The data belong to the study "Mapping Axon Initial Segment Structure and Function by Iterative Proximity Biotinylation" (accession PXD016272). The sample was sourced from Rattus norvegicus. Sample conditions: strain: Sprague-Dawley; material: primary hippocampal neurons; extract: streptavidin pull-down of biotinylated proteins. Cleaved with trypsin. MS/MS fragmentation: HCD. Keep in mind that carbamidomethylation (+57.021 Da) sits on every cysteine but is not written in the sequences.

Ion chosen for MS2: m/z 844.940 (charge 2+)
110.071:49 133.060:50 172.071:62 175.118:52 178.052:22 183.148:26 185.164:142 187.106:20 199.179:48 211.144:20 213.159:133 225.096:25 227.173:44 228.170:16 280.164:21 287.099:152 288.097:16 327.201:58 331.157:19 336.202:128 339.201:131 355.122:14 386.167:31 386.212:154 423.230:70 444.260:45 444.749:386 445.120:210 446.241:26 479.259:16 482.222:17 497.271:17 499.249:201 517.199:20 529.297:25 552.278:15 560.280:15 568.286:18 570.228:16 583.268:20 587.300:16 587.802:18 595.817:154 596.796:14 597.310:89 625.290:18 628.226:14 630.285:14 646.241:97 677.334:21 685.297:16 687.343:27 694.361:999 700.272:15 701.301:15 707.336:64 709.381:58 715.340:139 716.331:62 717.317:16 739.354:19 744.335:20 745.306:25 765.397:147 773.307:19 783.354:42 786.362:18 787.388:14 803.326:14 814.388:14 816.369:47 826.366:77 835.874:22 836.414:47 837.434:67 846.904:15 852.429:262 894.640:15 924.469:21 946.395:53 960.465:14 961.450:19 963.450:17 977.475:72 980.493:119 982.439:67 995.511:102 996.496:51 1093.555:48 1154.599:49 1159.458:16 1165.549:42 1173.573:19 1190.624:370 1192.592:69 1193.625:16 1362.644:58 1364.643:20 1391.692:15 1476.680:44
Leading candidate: LVNGDPLQSAPPNPNR (very high, 99%)
Mods: none
Calculated monoisotopic mass: 1687.8642 Da
Intensity explained: 57%
Cleavages seen: 11 of 15
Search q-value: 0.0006
Source protein: Neurofascin (Nfasc, P97685)
Location: 371-386
Protein's organism: Rattus norvegicus
Neutral mass: 1687.865 Da
Peptide ends: one end was not made by the enzyme
Order not shown by the fragments: L1-V2, G4-D5, P12-N13, P14-N15
Ions assigned: 172.071: internal NG, 175.118: y1, 183.148: internal PL-CO, 185.164: a2, 211.144: internal PL, 213.159: b2, 287.099: internal NGD, 327.201: b3, 339.201: internal PLQ, 386.167: internal VNGD, 386.212: y3, 482.222: b5-NH3, 497.271: internal PLQSA, 499.249: b5, 587.300: y11-NH3^2, 587.802: y11-NH3^2 iso1, 595.817: y11^2, 597.310: y5, 677.334: y6-NH3, 694.361: y6, 709.381: b7, 765.397: y7, 836.414: precursor-NH3^2, 837.434: b8, 852.429: y8, 924.469: b9, 963.450: y9-NH3, 980.493: y9, 995.511: b10, 1093.555: y10, 1190.624: y11